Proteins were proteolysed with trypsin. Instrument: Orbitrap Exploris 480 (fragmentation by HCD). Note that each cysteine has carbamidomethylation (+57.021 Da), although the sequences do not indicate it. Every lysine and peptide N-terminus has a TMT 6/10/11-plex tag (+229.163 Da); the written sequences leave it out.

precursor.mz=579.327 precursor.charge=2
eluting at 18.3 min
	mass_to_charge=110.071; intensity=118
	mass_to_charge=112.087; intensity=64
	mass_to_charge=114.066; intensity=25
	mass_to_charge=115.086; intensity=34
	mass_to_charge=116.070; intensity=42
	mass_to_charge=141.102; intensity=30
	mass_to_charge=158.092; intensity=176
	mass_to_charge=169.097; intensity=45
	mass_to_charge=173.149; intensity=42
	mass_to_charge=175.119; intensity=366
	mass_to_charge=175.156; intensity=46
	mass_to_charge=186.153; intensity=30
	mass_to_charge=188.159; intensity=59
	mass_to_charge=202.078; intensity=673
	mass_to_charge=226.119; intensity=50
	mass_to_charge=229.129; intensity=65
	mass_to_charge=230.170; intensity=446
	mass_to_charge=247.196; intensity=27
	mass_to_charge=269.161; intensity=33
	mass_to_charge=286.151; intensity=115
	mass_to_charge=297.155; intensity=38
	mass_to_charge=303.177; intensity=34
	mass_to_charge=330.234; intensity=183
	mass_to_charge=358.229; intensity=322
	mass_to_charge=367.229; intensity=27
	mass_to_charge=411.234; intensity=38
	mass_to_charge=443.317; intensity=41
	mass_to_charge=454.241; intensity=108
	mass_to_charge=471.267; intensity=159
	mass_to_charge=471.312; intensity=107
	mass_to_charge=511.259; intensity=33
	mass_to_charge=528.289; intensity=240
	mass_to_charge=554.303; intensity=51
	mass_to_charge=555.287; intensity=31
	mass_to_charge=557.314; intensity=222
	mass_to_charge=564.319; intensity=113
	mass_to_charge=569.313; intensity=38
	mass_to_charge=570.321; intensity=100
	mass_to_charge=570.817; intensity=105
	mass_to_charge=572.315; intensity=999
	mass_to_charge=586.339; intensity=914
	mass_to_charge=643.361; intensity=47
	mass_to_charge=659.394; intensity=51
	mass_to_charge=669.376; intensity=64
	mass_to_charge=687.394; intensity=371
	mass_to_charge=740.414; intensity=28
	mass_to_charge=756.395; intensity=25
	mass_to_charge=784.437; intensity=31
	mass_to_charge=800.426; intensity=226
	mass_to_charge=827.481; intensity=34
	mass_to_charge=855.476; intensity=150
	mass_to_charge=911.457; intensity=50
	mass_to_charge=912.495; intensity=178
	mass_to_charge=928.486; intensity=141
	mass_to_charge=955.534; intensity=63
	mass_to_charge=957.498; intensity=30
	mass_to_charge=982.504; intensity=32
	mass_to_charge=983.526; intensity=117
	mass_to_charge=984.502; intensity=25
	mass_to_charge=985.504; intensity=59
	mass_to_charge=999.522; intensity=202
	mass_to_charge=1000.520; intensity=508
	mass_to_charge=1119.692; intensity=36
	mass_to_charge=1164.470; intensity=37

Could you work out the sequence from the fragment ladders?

The neutral mass calculated from the precursor m/z 579.327 and charge 2+ is 1156.639 Da.

Start at 19.018 (water plus a proton) and follow the y series from the C-terminus:
y1 175.119: +156.101 = R
y ion 303.177: +128.058 = a gap that may be Q, or A + G (this step gives no order)
y ion 471.267: +168.090 = a gap that may be A + P (this step gives no order)
y ion 572.315: +101.048 = T
y ion 800.426: +228.111 = a gap that may be D + L/I, or E + V, or M + P (this step gives no order)
Final y -> MH+: 357.22 = Q with the terminal +229.16

With a proton (1.007) as the starting point, the b ladder from the N-terminus reads:
b1 358.229: +357.222 = Q with the terminal +229.16
b2 471.312: +113.083 = L/I
b3 586.339: +115.027 = D
b5 784.437: +198.098 = a gap that may be P + T (this step gives no order)
b6 855.476: +71.039 = A
b7 912.495: +57.019 = G
b8 983.526: +71.031 = A
Step from the last b ion to MH+ less water: 156.11 = R

b 784.437 plus y 471.267 differs from the neutral mass plus two protons by 97.05 = P

For the matched peptide, QLDTPAGAR, the calculated mass is 1156.640 Da. The mass differences alone cannot distinguish L from I.

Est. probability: 99%
Interpreted peaks: 572.315: y6, 586.339: b3, 230.170: whole tag, 175.119: y1, 358.229: b1, 800.426: y8, 330.234: a1, 912.495: b7, 158.092: y1-NH3, 471.267: y5, 855.476: b6, 983.526: b8, 286.151: y3-NH3, 454.241: y5-NH3, 471.312: b2, 570.817: precursor-NH3(2+), 570.321: precursor-H2O(2+), 229.129: y2-NH3, 669.376: b4-H2O, 112.087: immonium R-NH3, 955.534: a8, 554.303: y6-H2O, 226.119: internal PAG, 169.097: internal PA, 443.317: a2, 297.155: internal PAGA, 569.313: b3-NH3, 303.177: y3, 827.481: a6, 784.437: b5, 555.287: y6-NH3, 141.102: internal PA-CO